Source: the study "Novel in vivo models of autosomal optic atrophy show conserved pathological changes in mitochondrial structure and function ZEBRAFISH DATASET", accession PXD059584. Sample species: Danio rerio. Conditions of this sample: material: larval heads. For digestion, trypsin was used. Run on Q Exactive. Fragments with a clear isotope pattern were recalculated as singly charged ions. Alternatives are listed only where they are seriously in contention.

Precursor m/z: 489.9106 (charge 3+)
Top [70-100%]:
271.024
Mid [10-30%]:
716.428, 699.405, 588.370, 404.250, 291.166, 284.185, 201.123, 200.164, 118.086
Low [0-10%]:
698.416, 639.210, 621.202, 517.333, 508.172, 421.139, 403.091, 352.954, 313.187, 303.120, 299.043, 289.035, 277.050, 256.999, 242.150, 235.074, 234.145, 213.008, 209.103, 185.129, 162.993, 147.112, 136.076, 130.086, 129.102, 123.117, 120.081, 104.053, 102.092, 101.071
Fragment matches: 101.071 (imm Q) | 104.053 (imm M) | 129.102 (y1-H2O) | 130.086 (y1-NH3) | 147.112 (y1) | 234.145 (y2) | 235.074 (b2) | 291.166 (y3) | 313.187 (LQA internal) | 404.250 (y4) | 421.139 (b4) | 508.172 (b5) | 517.333 (y5) | 588.370 (y6) | 621.202 (b6-H2O) | 639.210 (b6) | 698.416 (y7-H2O) | 699.405 (y7-NH3) | 716.428 (y7)
Shortlist:
1) M(+15.99)SADSMLQALLGSK 0.99
Modified residues: oxidation on M1 | Formula: C60H106N16O22S2 | Theoretical neutral mass: 1466.7109 Da | Error: -0.6 ppm | Matched intensity: 37% | Cleavages seen: 11 of 13 | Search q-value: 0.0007 | Neutral mass: 1466.710 Da | Residues whose order the peaks leave open: M1-S2, A3-D4